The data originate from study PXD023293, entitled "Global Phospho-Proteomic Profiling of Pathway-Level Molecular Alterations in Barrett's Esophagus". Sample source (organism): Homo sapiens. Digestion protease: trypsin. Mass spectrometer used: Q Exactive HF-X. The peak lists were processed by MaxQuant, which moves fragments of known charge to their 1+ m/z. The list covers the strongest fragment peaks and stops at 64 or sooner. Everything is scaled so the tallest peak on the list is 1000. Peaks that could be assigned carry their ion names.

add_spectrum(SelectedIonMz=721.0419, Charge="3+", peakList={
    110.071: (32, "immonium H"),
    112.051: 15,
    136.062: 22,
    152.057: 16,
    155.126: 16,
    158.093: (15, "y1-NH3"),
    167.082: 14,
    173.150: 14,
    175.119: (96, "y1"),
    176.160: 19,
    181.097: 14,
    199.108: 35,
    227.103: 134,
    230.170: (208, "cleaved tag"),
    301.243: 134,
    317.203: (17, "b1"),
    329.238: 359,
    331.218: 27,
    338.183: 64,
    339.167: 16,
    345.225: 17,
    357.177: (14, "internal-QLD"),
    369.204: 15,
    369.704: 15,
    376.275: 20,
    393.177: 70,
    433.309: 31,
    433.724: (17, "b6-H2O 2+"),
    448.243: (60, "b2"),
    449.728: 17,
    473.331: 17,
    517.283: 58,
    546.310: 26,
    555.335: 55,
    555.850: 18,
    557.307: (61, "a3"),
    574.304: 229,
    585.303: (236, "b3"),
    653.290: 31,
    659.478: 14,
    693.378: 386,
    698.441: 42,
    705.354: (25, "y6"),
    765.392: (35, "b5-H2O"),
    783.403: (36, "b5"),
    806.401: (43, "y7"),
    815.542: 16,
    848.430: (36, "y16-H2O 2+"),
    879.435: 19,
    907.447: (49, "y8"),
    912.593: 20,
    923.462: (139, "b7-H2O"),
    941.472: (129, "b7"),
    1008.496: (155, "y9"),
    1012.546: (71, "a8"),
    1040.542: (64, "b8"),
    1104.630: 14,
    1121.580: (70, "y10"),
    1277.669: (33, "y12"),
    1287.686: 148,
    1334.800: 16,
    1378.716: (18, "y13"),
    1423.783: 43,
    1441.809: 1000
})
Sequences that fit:
* [TMT6plex]-SMHPTTGVITTTSSQLDR: 0.99
Formula: C87[13C]4H154N25[15N]O32S
Monoisotopic mass: 2160.1048 Da
Intensity explained: 34%
Backbone bonds with an ion: 12 of 17
Protein match: Desmocollin-2 (DSC2, Q02487)
Residues: 296-313
Measured neutral mass: 2160.104 Da
Peptide ends: one end was not made by the enzyme